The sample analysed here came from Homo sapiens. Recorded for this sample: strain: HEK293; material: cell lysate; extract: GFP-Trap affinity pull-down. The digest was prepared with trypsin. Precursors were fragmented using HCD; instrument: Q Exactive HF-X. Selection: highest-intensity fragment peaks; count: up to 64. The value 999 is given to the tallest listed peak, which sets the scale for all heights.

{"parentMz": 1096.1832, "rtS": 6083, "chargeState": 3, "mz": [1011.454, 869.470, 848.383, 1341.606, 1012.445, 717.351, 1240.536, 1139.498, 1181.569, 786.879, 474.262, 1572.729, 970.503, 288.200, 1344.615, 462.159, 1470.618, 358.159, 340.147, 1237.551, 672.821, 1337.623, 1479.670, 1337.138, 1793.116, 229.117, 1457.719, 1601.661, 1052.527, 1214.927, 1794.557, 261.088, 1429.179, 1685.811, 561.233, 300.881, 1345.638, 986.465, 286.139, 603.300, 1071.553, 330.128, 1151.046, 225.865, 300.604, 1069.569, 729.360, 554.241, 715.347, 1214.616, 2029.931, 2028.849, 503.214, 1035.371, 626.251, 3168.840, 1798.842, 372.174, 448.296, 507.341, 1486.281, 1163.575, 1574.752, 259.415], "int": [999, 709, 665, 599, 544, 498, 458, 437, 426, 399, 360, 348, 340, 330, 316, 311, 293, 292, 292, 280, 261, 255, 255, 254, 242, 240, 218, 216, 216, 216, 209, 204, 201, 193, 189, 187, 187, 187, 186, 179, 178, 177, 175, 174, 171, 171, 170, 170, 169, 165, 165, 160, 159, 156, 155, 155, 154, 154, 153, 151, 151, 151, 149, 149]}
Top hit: EELMLVHSLEYIDLMETTQYMNEGELR (prob. 0.99)
PTMs: none; Chemical formula: C142H224N34O49S3; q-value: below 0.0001; Precursor neutral mass: 3285.528 Da; Order not shown by the fragments: E1-L3, L5-V6, H7-L9, G24-E25, L26-R27
Ions assigned:
m/z 229.117: y(4)-NH3++
m/z 288.200: y(2)+
m/z 372.174: b(3)+
m/z 474.262: y(4)+
m/z 503.214: b(4)+
m/z 603.300: y(5)+
m/z 672.821: b(11)++
m/z 715.347: b(6)+
m/z 717.351: y(6)+
m/z 729.360: b(12)++
m/z 786.879: b(13)++
m/z 848.383: y(7)+
m/z 1011.454: y(8)+
m/z 1052.527: b(9)+
m/z 1139.498: y(9)+
m/z 1163.575: b(10)-H2O+
m/z 1181.569: b(10)+
m/z 1240.536: y(10)+
m/z 1341.606: y(11)+
m/z 1344.615: b(11)+
m/z 1457.719: b(12)+
m/z 1470.618: y(12)+
m/z 1572.729: b(13)+
m/z 1601.661: y(13)+
m/z 1685.811: b(14)+
m/z 1798.842: b(15)-H2O+